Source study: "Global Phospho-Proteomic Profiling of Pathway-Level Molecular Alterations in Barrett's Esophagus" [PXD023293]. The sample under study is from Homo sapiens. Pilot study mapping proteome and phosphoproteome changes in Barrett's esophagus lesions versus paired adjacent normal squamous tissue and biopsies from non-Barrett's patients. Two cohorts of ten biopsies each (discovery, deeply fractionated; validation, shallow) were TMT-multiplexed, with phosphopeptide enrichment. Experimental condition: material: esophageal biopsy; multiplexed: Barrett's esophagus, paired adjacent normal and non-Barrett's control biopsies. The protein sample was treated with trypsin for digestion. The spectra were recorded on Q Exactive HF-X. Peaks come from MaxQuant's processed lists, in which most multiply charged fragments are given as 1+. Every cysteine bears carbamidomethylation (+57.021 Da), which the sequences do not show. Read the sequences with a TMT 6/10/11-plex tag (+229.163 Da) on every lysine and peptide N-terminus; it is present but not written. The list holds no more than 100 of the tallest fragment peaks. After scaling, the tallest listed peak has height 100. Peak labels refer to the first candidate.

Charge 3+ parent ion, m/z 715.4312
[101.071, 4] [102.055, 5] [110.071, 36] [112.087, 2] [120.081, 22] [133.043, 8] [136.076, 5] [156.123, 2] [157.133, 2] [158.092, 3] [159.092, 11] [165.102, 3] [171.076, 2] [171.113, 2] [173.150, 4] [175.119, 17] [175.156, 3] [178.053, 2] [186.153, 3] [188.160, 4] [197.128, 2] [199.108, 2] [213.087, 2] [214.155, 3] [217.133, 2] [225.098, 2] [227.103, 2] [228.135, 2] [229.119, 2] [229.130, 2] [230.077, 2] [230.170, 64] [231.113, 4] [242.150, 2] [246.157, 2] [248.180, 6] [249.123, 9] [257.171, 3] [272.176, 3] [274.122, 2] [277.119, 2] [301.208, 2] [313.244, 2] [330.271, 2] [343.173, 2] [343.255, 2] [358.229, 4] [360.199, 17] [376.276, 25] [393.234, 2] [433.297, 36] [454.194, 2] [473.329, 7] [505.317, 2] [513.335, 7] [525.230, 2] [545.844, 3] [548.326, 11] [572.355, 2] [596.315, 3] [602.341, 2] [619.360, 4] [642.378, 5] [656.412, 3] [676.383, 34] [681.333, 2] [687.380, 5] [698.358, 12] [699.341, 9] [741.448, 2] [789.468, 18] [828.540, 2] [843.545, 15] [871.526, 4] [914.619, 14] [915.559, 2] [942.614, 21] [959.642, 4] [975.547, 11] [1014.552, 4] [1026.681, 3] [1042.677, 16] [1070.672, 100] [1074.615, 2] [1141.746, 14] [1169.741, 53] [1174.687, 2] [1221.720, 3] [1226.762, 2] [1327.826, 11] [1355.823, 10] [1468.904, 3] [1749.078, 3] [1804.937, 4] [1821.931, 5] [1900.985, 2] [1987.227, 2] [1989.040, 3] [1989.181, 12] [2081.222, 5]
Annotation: 376.28 y1 +K; 433.30 y2 +G; 548.33 y3 +N[Deamidated]; 619.36 y4 +A; 676.38 y5 +G; 789.47 y6 +L; 975.55 y7 +W; 1074.62 y8 +V; 358.23 b1 +Q; 843.55 b4 +KAG; 942.61 b5 +V; 1070.67 b6 +Q; 1169.74 b7 +V; 1355.82 b8 +W; 1468.90 b9 +L; 602.34 y4-NH3; 914.62 a5; 1042.68 a6; 1141.75 a7; 1327.83 a8; 171.11 internal-LG; 228.14 internal-VQ; 242.15 internal-LGA; 101.07 immonium Q; 159.09 immonium W; 230.17 tag ion
Top hit: QKAGVQVWLGAN[Deamidated]GK - 0.99
Mass error: -0.2 ppm; Intensity explained: 60%; Bond coverage: 11 of 13; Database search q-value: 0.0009; From protein: IgGFc-binding protein (FCGBP, Q9Y6R7); Location: 5342-5355; Precursor neutral mass: 2143.272 Da; Order not fixed by the main ion series: K2-G4